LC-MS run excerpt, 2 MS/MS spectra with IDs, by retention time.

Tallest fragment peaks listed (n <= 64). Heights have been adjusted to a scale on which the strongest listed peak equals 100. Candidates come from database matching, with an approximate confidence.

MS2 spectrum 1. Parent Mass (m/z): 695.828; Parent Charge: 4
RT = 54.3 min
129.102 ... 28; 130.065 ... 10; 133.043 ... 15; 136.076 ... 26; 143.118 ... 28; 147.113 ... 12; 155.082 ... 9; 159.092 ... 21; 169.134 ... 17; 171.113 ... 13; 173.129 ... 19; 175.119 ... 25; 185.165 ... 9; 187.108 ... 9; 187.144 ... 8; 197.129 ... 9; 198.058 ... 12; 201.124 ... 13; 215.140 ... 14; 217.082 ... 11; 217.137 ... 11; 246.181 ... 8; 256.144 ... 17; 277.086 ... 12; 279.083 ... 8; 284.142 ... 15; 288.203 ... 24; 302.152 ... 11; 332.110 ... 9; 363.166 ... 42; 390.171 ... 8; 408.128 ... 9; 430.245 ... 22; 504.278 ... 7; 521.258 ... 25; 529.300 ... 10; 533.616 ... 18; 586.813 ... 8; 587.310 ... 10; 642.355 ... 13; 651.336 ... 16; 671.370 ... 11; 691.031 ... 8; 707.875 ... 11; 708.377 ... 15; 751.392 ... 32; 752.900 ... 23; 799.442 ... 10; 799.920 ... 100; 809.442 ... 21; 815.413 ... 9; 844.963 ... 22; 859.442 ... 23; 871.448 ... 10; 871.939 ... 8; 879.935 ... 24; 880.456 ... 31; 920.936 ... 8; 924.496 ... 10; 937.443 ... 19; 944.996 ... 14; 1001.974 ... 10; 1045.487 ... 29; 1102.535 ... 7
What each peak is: 175.12 y(1), 288.20 y(2), 504.28 y(4), 529.30 y(8)++, 586.81 y(9)++, 651.34 y(10)++, 707.88 y(11)++, 751.39 y(12)++, 799.92 y(13)++, 533.62 y(13)+++, 879.94 y(14)++, 937.44 y(15)++, 1001.97 y(16)++, 1045.49 y(17)++, 171.11 b(2), 302.15 b(3), 284.14 b(3)-H2O, 143.12 a(2), 332.11 internal SED, 390.17 internal M(+15.99)EL, 408.13 internal MM(+15.99)E, 133.04 imm. C(cam), 587.31 y(9)++ isotope, 708.38 y(11)++ isotope
Shortlist: {"GLMM(+15.99)ELSEDC(+57.02)PSIQ(+0.98)DRFHLSEIR": "85%", "GLM(+15.99)MELSEDC(+57.02)PSIQ(+0.98)DRFHLSEIR": "15%"}
Same sequence; the site is what is uncertain.
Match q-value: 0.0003 | Protein match: Gamma-crystallin C (CRYGC, P07315) | Taxon: Homo sapiens | Order not fixed by the main ion series: G1-L2, M4-L6, R16-L19, S20-E21

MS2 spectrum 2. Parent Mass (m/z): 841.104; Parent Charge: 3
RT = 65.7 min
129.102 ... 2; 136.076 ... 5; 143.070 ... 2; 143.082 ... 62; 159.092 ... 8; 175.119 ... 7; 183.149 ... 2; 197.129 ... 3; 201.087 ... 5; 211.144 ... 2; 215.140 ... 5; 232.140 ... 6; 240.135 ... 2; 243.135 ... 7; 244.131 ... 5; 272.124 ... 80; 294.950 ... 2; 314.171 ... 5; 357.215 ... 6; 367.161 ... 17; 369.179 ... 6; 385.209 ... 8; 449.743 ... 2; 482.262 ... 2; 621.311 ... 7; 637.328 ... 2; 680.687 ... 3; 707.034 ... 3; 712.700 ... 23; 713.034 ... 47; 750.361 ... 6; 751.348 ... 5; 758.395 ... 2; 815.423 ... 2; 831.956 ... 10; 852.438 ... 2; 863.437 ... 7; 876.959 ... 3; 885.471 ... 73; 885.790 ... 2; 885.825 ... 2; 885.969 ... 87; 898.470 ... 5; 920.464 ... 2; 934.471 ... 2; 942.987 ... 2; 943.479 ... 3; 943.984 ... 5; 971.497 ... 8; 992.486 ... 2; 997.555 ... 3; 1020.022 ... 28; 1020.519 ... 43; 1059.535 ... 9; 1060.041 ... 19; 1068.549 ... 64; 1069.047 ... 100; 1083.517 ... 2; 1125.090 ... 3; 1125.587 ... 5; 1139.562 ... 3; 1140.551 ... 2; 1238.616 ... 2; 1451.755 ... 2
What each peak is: 175.12 y(1), 232.14 y(2), 621.31 y(5), 750.36 y(6), 863.44 y(7), 992.49 y(8), 1238.62 y(10), 885.47 y(14)++, 942.99 y(15)++, 971.50 y(16)++, 1020.02 y(17)++, 1068.55 y(18)++, 1125.09 y(19)++, 143.08 b(2), 272.12 b(3), 385.21 b(4), 482.26 b(5), 885.97 b(16)++, 934.47 y(15)-NH3++, 1059.54 y(18)-H2O++, 1060.04 y(18)-NH3++, 244.13 a(3), 357.22 a(4), 183.15 internal LP-CO, 201.09 internal AE, 211.14 internal LP, 215.14 internal EL-CO, 243.14 internal EL, 314.17 internal AEL, 367.16 internal PPGN(+0.98), 136.08 imm. Y, 1020.52 y(17)++ isotope, 1069.05 y(18)++ isotope, 1125.59 y(19)++ isotope
Shortlist: {"AAELPPGN(+0.98)YRLVVFELENFQGR as its M+1 isotope": "90%"}
Protein match: Beta-crystallin B1 (CRYBB1, P53674) | Taxon: Homo sapiens | Order not fixed by the main ion series: Y9-V12, V13-F14, N18-Q20

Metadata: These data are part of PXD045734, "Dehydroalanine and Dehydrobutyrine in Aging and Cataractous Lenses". Species of origin: Homo sapiens. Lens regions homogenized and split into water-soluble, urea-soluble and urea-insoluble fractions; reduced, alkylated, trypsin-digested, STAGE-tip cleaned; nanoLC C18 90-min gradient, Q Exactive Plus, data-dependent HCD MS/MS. The protease here was trypsin. MS2 fragmentation method: HCD.